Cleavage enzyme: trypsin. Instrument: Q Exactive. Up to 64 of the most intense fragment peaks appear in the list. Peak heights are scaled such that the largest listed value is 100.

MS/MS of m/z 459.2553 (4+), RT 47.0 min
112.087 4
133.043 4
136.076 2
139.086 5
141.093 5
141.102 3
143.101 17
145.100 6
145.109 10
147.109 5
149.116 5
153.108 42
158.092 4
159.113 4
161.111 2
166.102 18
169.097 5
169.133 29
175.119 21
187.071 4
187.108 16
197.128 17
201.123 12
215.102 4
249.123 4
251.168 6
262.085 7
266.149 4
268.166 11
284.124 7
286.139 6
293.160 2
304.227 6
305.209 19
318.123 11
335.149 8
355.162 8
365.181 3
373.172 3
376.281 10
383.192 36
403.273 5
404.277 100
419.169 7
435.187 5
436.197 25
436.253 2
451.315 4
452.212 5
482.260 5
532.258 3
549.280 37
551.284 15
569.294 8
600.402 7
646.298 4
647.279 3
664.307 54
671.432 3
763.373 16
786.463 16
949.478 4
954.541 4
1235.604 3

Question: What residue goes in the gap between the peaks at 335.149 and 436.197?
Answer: With a residue mass of 101.048, threonine (T) matches the gap of 101.048.

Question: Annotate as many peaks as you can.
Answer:
- 112.087: immonium R-NH3
- 133.043: immonium C(cam)
- 158.092: y1-NH3
- 159.113: internal-VS-CO
- 169.097: internal-VS-H2O
- 169.133: internal-PV-CO
- 175.119: y1
- 187.071: internal-AD
- 187.108: internal-VS
- 197.128: internal-PV
- 215.102: internal-DV
- 262.085: internal-TC[Carbamidomethyl]
- 268.166: internal-PVA
- 286.139: internal-VAD
- 318.123: y2-NH3
- 335.149: y2
- 373.172: internal-ADVS
- 376.281: a1
- 383.192: internal-PVAD
- 404.277: b1
- 419.169: y3-NH3
- 436.197: y3
- 482.260: internal-PVADV
- 532.258: y4-NH3
- 549.280: y4
- 569.294: internal-PVADVS
- 600.402: b3
- 646.298: y5-H2O
- 647.279: y5-NH3
- 664.307: y5
- 671.432: b4
- 763.373: y6
- 786.463: b5
- 949.478: y8

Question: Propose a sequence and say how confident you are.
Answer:
- [iTRAQ8plex]-VPVADVSVVDLTC[Carbamidomethyl]R (99%)

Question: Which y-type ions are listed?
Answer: y1, y2, y3, y4, y5, y6 and y8.